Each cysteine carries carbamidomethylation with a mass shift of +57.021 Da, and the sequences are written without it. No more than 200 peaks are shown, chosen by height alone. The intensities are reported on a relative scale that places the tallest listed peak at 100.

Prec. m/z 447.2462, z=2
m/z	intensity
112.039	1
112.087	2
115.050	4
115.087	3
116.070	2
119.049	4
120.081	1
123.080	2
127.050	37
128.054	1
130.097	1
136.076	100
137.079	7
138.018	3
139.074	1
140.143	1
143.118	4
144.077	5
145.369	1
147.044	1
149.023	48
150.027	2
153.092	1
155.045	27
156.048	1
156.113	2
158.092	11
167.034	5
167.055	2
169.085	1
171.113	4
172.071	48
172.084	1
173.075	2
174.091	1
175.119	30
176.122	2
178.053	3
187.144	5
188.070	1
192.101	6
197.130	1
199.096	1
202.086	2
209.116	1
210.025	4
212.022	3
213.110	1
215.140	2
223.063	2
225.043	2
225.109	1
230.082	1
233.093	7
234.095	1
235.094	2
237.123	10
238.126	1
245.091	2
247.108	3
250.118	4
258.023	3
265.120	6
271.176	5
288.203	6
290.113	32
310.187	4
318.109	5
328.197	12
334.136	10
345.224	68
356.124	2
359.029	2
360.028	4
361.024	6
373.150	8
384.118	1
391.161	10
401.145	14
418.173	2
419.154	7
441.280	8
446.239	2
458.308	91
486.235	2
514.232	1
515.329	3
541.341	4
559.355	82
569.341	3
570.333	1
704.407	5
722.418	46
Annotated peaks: y1 at 175.119; y2 at 288.203; y3 at 345.224; y4 at 458.308; y5 at 559.355; y6 at 722.418; b2 at 172.071; y1-NH3 at 158.092; y2-NH3 at 271.176; y3-NH3 at 328.197; y4-NH3 at 441.280; y5-H2O at 541.341; y6-H2O at 704.407; b2-NH3 at 155.045; b3-NH3 at 318.109; b4-H2O at 418.173; b4-NH3 at 419.154; a2 at 144.077; int(LG-CO) at 143.118; int(LG) at 171.113; int(TL-CO) at 187.144; int(TL-H2O) at 197.130; int(TL) at 215.140; int(YT-CO) at 237.123; int(YT-H2O) at 247.108; int(YT) at 265.120; R-NH3 immonium at 112.087; Y immonium at 136.076; Y immonium isotope at 137.079; b2-NH3 isotope at 156.048; b2 isotope at 173.075; y1 isotope at 176.122; int(YT-CO) isotope at 238.126
Peptide call: GNYTLGLR
Estimated probability: 99%
Alternatives: n/a
PTMs: none
Formula: C39H64N12O12
Calculated mass: 892.4767 Da
Precursor mass error: +1.3 ppm
Protein: Large ribosomal subunit protein uL5 (rplE, Q31L19)
Protein's organism: Synechococcus elongatus
Neutral mass: 892.478 Da

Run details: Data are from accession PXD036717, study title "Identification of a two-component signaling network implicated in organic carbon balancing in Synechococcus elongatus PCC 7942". Origin (species): Synechococcus elongatus PCC 7942 = FACHB-805. Sample conditions: strain: PCC 7942; material: cells; genotype: sucrose export strain (CscB-SPS); extract: streptavidin-enriched biotinylated proteins; comparison: ManS-APEX2 bait versus parent strain without fusion. Peptides were produced with trypsin as the protease. The mass spectrometer used for acquisition was Q Exactive. The software merged each recognised isotope cluster into one peak at charge 1.